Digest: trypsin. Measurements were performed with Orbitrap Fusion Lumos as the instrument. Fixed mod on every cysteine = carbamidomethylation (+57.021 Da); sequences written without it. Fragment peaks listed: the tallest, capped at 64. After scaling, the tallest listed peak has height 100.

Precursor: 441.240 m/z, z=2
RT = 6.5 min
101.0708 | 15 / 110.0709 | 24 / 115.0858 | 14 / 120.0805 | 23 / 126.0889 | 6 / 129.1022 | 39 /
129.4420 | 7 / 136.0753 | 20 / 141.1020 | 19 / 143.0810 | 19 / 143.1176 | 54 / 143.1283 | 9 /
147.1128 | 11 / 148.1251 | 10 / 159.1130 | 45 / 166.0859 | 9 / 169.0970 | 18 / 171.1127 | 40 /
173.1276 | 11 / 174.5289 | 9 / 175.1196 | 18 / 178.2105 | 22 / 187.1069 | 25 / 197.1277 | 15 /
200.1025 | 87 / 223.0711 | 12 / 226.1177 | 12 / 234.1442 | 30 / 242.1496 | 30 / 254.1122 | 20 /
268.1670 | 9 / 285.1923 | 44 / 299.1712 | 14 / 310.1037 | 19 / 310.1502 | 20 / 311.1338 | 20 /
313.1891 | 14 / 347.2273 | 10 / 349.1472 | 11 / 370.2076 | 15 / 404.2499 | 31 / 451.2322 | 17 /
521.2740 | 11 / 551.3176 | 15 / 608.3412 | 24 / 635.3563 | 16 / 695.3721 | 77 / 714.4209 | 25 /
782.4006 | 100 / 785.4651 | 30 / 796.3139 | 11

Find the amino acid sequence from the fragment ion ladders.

A precursor at m/z 441.240 with charge 2+ means a neutral mass of 880.465 Da.

Start at 19.018 (water plus a proton) and follow the y series from the C-terminus:
y1 147.1128: +128.0950 = K
y2 234.1442: +87.0314 = S
y3 347.2273: +113.0831 = L/I
y4 404.2499: +57.0226 = G
y5 551.3176: +147.0677 = F
y6 608.3412: +57.0236 = G
y7 695.3721: +87.0309 = S
y8 782.4006: +87.0285 = S
The last y ion falls 99.07 short of MH+, which corresponds to V

Match = VSSGFGLSK, mass (calc.) = 880.465 Da. These steps cannot tell L from I.

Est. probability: 99%
Identified fragments:
m/z 782.4006: y8
m/z 695.3721: y7
m/z 159.1130: a2
m/z 129.1022: y1-H2O
m/z 404.2499: y4
m/z 234.1442: y2
m/z 187.1069: b2
m/z 608.3412: y6
m/z 120.0805: imm F
m/z 169.0970: b2-H2O
m/z 551.3176: y5
m/z 349.1472: int SGFG
m/z 147.1128: y1
m/z 347.2273: y3